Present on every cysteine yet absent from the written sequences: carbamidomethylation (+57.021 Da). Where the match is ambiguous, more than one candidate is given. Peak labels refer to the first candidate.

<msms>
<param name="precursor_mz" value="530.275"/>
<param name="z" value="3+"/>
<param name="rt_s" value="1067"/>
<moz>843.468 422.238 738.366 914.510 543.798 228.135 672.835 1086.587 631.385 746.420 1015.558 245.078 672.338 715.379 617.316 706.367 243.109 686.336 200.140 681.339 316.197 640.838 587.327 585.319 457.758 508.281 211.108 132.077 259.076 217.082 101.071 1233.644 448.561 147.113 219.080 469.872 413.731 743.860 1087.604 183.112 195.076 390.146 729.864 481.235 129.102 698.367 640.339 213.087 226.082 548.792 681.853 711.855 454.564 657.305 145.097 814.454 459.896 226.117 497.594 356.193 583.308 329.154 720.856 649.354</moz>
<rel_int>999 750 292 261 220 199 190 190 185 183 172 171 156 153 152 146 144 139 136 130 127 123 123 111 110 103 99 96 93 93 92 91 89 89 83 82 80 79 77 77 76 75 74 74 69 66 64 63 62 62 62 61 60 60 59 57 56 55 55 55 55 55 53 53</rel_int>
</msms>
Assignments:
  147.113 y1
  631.385 y5
  316.197 y5²⁺
  746.420 y6
  843.468 y7
  422.238 y7²⁺
  914.510 y8
  457.758 y8²⁺
  1015.558 y9
  508.281 y9²⁺
  1086.587 y10
  543.798 y10²⁺
  1233.644 y11
  617.316 y11²⁺
  681.339 y12²⁺
  454.564 y12³⁺
  738.366 y13²⁺
  228.135 b2
  356.193 b3
  129.102 y1-H2O
  413.731 y7-NH3²⁺
  585.319 y11-CH4SO²⁺
  672.338 y12-H2O²⁺
  672.835 y12-NH3²⁺
  706.367 y13-CH4SO²⁺
  729.864 y13-NH3²⁺
  211.108 b2-NH3
  657.305 b6-H2O
  200.140 a2
  213.087 PD internal
  219.080 M[+15.9949]A internal
  243.109 NQ internal
  390.146 NQM[+15.9949] internal
  101.071 Q immonium
Candidate peptides:
1. INQM[+15.9949]ATAPDSQRLK, 99%
Mods: oxidation on M4 | Calculated monoisotopic mass: 1587.8039 Da | Observed mass: 1587.803 Da | Order taken from the database: S10-L13

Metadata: The biological source of the sample is Homo sapiens. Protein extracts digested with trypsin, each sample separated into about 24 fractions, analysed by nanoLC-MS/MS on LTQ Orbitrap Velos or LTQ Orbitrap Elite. Digested with trypsin. The fragments were produced by HCD.